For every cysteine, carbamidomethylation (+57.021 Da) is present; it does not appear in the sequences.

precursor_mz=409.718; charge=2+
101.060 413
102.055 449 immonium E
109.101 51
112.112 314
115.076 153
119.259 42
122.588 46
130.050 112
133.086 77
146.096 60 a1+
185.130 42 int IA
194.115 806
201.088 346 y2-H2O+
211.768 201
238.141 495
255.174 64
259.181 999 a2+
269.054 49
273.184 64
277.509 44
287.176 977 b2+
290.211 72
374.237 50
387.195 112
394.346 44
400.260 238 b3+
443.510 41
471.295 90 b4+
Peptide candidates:
* [Delta:H(2)C(2)]-FLIAEEA | 85%
Modifications: an acetaldehyde adduct on the N-terminus
Intensity explained: 50%
Cleavages seen: 3 of 6
From protein: H-NS histone family protein (PHG180, Q7WXF4)
Species: Cupriavidus necator
Measured neutral mass: 817.421 Da

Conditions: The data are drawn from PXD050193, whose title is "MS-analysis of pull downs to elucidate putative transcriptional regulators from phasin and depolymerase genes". The specimen is from Cupriavidus necator H16. Sample details: strain: Re2058/pCB113 (derived from H16); material: promoter pull-down eluate from crude protein extract; medium: mineral salts medium with canola oil and urea; treatment: promoter DNA pull-down. Peptides were produced with trypsin as the protease. Instrument = Q Exactive HF. Charge deconvolution was applied to those fragments whose charge was readable.